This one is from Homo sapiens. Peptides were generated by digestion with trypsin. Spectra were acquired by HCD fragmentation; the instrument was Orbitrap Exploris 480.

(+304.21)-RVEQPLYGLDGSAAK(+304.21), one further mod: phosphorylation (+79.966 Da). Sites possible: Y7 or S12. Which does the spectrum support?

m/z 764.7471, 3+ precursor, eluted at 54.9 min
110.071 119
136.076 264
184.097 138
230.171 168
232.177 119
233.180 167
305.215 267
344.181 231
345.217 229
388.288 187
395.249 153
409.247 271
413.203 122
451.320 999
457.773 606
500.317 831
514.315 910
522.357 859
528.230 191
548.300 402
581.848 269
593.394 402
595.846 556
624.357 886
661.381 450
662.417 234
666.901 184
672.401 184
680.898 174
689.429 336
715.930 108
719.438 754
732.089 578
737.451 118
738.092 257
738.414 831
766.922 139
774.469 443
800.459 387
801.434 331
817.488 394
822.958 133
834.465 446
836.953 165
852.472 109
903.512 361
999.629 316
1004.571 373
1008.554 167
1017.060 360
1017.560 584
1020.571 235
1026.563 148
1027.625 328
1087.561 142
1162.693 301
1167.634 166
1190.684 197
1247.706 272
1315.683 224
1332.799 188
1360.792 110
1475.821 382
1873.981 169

Fits S12, not Y7: b7++ at 595.846, b8++ at 624.357 and b10++ at 738.414. S12 carries the modification: (+304.21)-RVEQPLYGLDGS(+79.97)AAK(+304.21).

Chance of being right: 99%
Fragment annotation: 136.076 = Imm-Y; 305.215 = whole tag; 345.217 = b3++; 409.247 = b4++; 451.320 = y1+; 457.773 = b5++; 514.315 = b6++; 522.357 = y2+; 593.394 = y3+; 595.846 = b7++; 624.357 = b8++; 662.417 = y4-H3PO4+; 672.401 = b3-NH3+; 680.898 = b9++; 689.429 = b3+; 719.438 = y5-H3PO4+; 732.089 = prec-H3PO4+++; 738.414 = b10++; 766.922 = b11++; 800.459 = b4-NH3+; 801.434 = b12-H3PO4++; 817.488 = b4+; 834.465 = y6-H3PO4+; 836.953 = b13-H3PO4++; 999.629 = a6+; 1004.571 = y8-H3PO4+; 1027.625 = b6+; 1162.693 = a7+; 1167.634 = y9-H3PO4+; 1190.684 = b7+; 1247.706 = b8+; 1332.799 = a9+; 1360.792 = b9+; 1475.821 = b10+